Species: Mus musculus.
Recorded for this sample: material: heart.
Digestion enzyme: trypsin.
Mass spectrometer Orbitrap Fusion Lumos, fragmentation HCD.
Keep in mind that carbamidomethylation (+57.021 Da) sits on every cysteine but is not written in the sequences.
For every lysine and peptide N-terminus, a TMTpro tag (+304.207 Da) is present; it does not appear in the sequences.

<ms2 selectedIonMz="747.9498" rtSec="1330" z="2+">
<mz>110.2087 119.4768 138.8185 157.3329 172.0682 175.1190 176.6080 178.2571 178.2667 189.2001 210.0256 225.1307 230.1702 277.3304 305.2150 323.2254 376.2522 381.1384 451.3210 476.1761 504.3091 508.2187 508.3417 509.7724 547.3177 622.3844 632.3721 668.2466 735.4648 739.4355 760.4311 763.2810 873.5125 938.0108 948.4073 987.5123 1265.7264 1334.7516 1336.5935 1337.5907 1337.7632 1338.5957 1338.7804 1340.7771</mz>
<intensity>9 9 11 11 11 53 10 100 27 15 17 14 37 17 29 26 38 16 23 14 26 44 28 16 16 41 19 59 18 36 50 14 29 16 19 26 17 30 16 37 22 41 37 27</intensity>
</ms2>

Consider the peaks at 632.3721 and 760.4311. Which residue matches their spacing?
Gap 128.0590: glutamine (Q), residue mass 128.0586.

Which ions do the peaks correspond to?
b4 760.43
y3 622.38
b1 376.25
parent-NH3++ 739.44
b5 873.51
whole tag 305.22
y2 508.34
b2 504.31
y1 451.32
b3 632.37
y4 735.46

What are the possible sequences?
AQQQLNGK, confident

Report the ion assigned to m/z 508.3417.
The peak at m/z 508.3417 is y2: the last 2 residues (GK), charge 1+.

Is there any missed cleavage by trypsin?
The peptide contains none.

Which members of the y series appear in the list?
y1, y2, y3 and y4.

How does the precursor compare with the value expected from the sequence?
Against the calculated m/z of 747.9478, the error is +2.6 ppm.